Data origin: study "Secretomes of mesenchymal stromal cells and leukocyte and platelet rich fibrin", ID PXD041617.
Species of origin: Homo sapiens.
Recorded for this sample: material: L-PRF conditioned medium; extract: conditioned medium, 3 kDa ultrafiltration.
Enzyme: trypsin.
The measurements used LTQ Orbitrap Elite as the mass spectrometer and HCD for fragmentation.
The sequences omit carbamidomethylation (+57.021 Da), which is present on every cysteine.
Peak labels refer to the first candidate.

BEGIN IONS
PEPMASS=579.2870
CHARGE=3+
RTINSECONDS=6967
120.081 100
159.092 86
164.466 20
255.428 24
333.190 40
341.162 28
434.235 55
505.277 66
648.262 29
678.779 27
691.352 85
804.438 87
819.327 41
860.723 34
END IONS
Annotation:
333.190 y2
434.235 y3
505.277 y4
691.352 y5
804.438 y6
648.262 b6
819.327 b8
159.092 Imm-W
Leading candidate: TPNGYDNGIIWATWK
Confidence: 0.99
Could also be: n/a
Monoisotopic mass: 1734.8366 Da | Explained intensity: 68% | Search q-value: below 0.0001 | Source protein: Fibrinogen gamma chain (FGG, P02679) | Protein positions: 385-399 | Observed mass: 1734.839 Da | Specificity: one end was not made by the enzyme